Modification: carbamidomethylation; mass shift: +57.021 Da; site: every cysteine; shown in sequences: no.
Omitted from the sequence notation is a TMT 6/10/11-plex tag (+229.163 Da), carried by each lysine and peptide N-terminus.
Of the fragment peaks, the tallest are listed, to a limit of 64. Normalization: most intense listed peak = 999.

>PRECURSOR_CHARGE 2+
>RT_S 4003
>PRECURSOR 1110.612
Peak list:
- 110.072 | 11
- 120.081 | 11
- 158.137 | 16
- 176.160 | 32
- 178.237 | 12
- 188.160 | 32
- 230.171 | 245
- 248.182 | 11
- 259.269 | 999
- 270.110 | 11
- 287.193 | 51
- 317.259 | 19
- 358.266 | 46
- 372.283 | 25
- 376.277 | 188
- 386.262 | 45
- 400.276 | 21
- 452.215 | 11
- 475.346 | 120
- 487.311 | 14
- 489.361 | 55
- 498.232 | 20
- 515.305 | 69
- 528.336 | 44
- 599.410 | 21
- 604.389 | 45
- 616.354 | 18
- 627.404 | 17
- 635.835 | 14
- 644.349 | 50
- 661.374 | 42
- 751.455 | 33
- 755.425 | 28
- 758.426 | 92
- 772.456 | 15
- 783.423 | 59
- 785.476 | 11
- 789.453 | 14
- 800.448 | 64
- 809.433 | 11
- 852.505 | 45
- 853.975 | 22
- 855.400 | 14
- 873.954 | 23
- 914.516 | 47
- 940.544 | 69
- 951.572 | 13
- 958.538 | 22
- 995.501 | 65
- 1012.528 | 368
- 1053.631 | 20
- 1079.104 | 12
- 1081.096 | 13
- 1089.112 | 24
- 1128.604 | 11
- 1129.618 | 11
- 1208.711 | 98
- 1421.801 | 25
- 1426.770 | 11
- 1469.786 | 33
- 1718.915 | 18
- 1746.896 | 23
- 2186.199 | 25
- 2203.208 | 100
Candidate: GVEERPDGVTVTFEVK
Est. probability: 99%
Modified residues: only the fixed ones
Elemental formula: C93[13C]8H164N22[15N]2O31
Theoretical neutral mass: 2219.2203 Da
Source protein: Dihydrolipoyl dehydrogenase (pdhD, P21880)
Protein positions: 243-258
Precursor neutral mass: 2219.209 Da
Residues whose order the peaks leave open: P6-D7, G8-T10
Peak identities:
1012.528: b7+
230.171: intact tag
376.277: y1+
475.346: y2+
1208.711: y9+
515.305: b3+
995.501: b7-NH3+
800.448: b5+
783.423: b5-NH3+
287.193: b1+
644.349: b4+
358.266: a2+
852.505: y5+
604.389: y3+
386.262: b2+
1469.786: b12+
751.455: y4+
498.232: internal ERPD
616.354: a4+
772.456: a5+
487.311: a3+
951.572: y6+
120.081: imm(F)
270.110: internal PDG
Probable second peptide in the scan: GIQVGTEIM(ox)SGPEADIK [z=2] - b2+ 400.276, y2+ 489.361, b3+ 528.336, b4+ 627.404, b6+ 785.476, b7+ 914.516, y7+ 958.538

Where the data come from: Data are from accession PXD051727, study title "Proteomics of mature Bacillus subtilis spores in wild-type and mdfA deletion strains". organism=Bacillus subtilis PY79. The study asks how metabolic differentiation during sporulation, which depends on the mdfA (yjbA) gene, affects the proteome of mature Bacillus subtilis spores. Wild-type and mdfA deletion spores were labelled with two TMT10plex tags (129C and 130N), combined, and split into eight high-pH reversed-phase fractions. enzyme=trypsin. The spectra were recorded on Orbitrap Fusion.